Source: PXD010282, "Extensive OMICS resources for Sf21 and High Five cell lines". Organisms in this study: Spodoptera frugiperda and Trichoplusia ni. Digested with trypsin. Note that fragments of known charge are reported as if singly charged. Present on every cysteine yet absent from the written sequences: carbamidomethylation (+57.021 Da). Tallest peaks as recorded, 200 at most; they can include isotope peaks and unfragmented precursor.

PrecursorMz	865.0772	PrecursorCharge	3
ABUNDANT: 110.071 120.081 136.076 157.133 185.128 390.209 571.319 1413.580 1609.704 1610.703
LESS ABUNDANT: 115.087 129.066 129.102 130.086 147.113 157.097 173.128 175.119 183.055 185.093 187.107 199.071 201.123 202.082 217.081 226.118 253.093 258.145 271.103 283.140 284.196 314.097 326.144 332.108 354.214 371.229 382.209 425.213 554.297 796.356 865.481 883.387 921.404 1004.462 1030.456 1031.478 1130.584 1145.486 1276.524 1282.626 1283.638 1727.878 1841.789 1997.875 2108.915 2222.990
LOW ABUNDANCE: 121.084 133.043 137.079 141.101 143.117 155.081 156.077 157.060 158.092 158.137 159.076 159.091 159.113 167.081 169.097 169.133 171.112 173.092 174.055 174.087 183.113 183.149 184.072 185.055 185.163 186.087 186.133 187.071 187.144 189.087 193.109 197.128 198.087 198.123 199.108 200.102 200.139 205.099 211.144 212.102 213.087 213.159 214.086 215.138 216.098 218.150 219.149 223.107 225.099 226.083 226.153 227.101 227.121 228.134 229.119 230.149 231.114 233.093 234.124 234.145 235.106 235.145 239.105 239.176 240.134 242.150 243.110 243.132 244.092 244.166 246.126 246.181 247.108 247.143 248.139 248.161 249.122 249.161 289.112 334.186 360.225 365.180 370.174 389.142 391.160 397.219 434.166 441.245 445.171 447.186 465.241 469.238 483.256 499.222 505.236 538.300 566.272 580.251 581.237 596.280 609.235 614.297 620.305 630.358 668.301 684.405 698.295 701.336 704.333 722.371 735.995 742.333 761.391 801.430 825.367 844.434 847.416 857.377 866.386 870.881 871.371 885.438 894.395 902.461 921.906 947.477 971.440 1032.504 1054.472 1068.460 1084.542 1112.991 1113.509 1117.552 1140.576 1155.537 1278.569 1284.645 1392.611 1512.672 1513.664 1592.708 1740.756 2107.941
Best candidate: AIVSPQGVTMPVHMDFSQYDSQR
Confidence in the match: 99%
PTMs: none | Formula: C112H173N31O36S2 | Calculated monoisotopic mass: 2592.2101 Da | Species: Spodoptera frugiperda
Annotation:
imm H: 110.071
imm F: 120.081
imm F 13C: 121.084
int(GV-CO): 129.102
imm Y: 136.076
imm Y 13C: 137.079
int(GV): 157.097
a2: 157.133
y1-NH3: 158.092
a2 13C: 158.137
int(VS-CO): 159.113
int(SP-H2O): 167.081
int(VS-H2O): 169.097
int(PV-CO): 169.133
int(VT-CO): 173.128
y1: 175.119
int(VT-H2O): 183.113
int(SP): 185.093
b2: 185.128
int(IV-CO): 185.163
int(QG): 186.087
b2 13C: 186.133
int(VS): 187.107
int(PV): 197.128
int(SQ-H2O): 198.087
int(PQ-CO): 198.123
int(VT): 201.123
int(TM-CO): 205.099
int(IV): 213.159
int(SQ): 216.098
int(PQ): 226.118
int(PQ) 13C: 227.121
int(TM): 233.093
int(FS): 235.106
int(GVT-H2O): 240.134
int(GVT): 258.145
int(PQG): 283.140
b3: 284.196
int(PVH): 334.186
int(SPQG): 370.174
b4: 371.229
int(PQGV): 382.209
y3: 390.209
int(PQGVT): 483.256
y4: 505.236
int(PVHMD): 580.251
int(PQGVTM): 614.297
y5: 668.301
y11-H2O(2+): 698.295
y6: 796.356
y14(2+): 870.881
y7: 883.387
y15(2+): 921.404
y15(2+) 13C: 921.906
y8: 1030.456
y18-H2O(2+): 1054.472
y9: 1145.486
y10: 1276.524
y11: 1413.580
y13: 1609.704
y13 13C: 1610.703
y14: 1740.756
y15: 1841.789
y17: 1997.875
y18-H2O: 2107.941
y18-NH3: 2108.915
y19: 2222.990